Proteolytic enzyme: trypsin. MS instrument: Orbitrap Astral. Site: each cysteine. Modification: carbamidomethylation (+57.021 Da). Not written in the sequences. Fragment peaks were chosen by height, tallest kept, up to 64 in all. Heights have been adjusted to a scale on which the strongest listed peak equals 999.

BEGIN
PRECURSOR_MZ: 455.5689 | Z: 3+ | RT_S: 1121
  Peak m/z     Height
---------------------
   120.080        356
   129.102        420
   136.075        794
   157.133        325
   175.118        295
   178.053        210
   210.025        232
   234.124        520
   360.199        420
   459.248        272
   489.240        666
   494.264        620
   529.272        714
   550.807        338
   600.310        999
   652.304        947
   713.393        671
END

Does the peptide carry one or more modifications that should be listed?
No, none.

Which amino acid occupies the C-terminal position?
Arginine, i.e. R.

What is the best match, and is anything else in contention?
- RSAVDALYEANR (99%)

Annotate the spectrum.
600.310 [b6], 652.304 [y5], 136.075 [imm(Y)], 529.272 [b5], 713.393 [b7], 489.240 [y4], 360.199 [y3], 175.118 [y1]

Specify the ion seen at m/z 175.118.
m/z 175.118 is y1: the last residue (R), charge 1+.

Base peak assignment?
m/z: 600.310 | Ion: b6 | Description: the first 6 residues (RSAVDA), charge 1+

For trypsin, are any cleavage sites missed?
Yes: after R1 (1 in all).